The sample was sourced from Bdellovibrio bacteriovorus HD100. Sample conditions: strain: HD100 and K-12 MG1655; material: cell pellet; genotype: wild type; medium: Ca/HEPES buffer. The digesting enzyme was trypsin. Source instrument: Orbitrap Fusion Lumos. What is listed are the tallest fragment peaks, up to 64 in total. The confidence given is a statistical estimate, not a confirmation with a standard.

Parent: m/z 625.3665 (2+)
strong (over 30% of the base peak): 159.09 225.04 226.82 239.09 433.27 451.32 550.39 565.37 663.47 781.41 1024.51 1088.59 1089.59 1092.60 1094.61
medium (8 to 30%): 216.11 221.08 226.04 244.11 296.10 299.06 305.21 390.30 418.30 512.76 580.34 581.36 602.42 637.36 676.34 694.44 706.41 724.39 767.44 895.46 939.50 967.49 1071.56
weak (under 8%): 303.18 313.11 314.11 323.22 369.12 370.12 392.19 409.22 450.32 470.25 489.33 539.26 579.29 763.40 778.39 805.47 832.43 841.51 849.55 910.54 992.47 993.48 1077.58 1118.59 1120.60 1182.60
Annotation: 409.22 = y3 +SFR, 832.43 = y6 +YLF, 418.30 = b1 +[+304.2071]-L, 581.36 = b2 +Y, 694.44 = b3 +L, 841.51 = b4 +F, 392.19 = y3-NH3, 539.26 = y4-NH3, 910.54 = b5-H2O, 390.30 = a1, 305.21 = intact tag
Candidates:
1. [+304.2071]-LYLFSFR: medium
Neutral mass: 1248.718 Da